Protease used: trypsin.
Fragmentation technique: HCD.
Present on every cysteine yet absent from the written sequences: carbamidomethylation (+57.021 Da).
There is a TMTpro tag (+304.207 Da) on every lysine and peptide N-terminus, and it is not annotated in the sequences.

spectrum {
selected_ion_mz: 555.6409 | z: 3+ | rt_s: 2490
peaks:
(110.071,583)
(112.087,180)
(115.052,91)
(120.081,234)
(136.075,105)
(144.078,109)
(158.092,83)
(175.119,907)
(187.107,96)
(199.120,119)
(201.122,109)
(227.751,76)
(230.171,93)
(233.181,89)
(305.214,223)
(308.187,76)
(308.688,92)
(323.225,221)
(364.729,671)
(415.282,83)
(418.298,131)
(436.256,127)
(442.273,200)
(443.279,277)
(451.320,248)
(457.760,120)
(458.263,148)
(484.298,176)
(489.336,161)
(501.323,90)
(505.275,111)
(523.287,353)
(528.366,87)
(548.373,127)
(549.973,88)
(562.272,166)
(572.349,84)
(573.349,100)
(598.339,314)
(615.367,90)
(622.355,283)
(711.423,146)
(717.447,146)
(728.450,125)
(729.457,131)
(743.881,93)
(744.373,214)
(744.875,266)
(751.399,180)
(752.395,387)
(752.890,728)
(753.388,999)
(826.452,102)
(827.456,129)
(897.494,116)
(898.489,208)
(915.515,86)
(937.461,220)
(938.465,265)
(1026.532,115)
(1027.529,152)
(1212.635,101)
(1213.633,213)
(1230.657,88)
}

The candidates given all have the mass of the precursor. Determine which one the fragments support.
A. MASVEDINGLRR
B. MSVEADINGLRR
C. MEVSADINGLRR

Candidate B. The b and y ion matches total 8 for A, 12 for B and 10 for C.

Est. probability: 99%
Fragment matches: y1 (175.119) | y4 (501.323) | y5 (615.367) | y5^2 (308.187) | y6 (728.450) | y6^2 (364.729) | y8^2 (457.760) | b1 (436.256) | b2 (523.287) | b3 (622.355) | b4 (751.399) | b6 (937.461) | y1-NH3 (158.092) | y4-NH3 (484.298) | y5-NH3 (598.339) | y6-NH3 (711.423) | y7-NH3 (826.452) | y8-NH3 (897.494) | y9-NH3 (1026.532) | y11-NH3 (1212.635) | b2-H2O (505.275) | Imm-R-NH3 (112.087) | tag ion (305.214)